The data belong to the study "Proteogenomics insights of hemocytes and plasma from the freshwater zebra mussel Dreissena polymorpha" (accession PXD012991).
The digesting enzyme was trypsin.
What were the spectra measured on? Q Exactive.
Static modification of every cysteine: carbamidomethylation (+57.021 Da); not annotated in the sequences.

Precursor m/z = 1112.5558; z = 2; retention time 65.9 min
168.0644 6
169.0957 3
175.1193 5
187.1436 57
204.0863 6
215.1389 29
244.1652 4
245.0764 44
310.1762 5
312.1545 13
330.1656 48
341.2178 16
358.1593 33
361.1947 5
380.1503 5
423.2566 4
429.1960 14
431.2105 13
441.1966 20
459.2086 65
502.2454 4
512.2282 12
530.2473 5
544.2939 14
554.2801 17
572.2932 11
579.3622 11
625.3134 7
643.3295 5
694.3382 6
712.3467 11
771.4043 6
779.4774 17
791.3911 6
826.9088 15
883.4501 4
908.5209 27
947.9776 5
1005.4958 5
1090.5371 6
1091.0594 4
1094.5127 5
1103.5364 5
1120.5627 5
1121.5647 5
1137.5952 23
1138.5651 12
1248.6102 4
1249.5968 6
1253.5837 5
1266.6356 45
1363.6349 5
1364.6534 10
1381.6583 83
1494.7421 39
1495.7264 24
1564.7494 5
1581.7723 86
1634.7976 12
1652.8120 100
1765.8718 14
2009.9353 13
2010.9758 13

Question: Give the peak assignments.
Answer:
310.18,y2 +YK
423.26,y3 +L
579.36,y4 +R
779.48,y6 +SL
908.52,y7 +E
1137.60,y9 +ND
1266.64,y10 +E
1381.66,y11 +D
1494.74,y12 +I
1581.77,y13 +S
791.39,y13 2+
1652.81,y14 +A
826.91,y14 2+
883.45,y15 2+ +I
947.98,y16 2+ +E
1005.50,y17 2+ +D
215.14,b2 +TI
330.17,b3 +D
459.21,b4 +E
572.29,b5 +I
643.33,b6 +A
1120.56,y9-NH3
1248.61,y10-H2O
1249.60,y10-NH3
1564.75,y13-NH3
1634.80,y14-H2O
312.15,b3-H2O
441.20,b4-H2O
554.28,b5-H2O
625.31,b6-H2O
712.35,b7-H2O
187.14,a2
431.21,a4
544.29,a5
245.08,DE internal
358.16,IDE internal
429.20,DEIA internal
1121.56,y9-NH3 M+1

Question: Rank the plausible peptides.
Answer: TIDEIASIDENDESLRLYK
ID confidence: confident

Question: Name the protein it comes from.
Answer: Uncharacterized protein (DPMN_025020, A0A9D4LSH6), residues 26 to 44.

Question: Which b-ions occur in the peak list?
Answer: b2, b3, b4, b5 and b6.